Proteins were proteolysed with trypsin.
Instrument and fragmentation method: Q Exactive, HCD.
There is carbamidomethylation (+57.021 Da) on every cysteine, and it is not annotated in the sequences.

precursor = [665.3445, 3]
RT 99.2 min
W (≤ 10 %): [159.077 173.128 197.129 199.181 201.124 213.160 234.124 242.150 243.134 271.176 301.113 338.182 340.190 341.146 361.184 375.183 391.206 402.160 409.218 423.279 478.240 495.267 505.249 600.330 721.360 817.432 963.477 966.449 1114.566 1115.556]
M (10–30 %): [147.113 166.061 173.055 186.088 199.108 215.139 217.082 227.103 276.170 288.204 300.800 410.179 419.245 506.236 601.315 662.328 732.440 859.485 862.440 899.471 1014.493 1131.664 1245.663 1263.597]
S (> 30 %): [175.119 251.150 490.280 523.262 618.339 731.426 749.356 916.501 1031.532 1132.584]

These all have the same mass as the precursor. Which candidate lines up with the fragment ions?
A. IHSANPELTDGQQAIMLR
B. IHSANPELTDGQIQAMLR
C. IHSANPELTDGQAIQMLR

It is B, IHSANPELTDGQIQAMLR. The b and y ions that match come to 18 for A, 20 for B and 18 for C.

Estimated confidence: secure
Annotated peaks: b5+ = 523.262, y5+ = 618.339, b7+ = 749.356, y6+ = 731.426, y8+ = 916.501, y9+ = 1031.532, y4+ = 490.280, y10+ = 1132.584, y1+ = 175.119, b2+ = 251.150, internal PE = 227.103, b8+ = 862.440, y3+ = 419.245, y2+ = 288.204, y11+ = 1245.663, y7+ = 859.485, internal PE-CO = 199.108, internal TD = 217.082, b12+ = 1263.597, internal LT = 215.139, internal AN = 186.088, internal HSAN = 410.179, internal DG = 173.055, y5-NH3+ = 601.315, y8-NH3+ = 899.471, y9-NH3+ = 1014.493, b5-NH3+ = 506.236, b7++ = 375.183, internal LT-H2O = 197.129, b9+ = 963.477, b3+ = 338.182, internal DGQ = 301.113, internal TDGQ = 402.160, y10-NH3+ = 1115.556, a7+ = 721.360, a5+ = 495.267, b5-H2O+ = 505.249, internal EL = 243.134, internal NPE = 341.146, internal QI = 242.150, y2-NH3+ = 271.176, y10-H2O+ = 1114.566, b4+ = 409.218, internal SA = 159.077, b4-H2O+ = 391.206, internal PEL = 340.190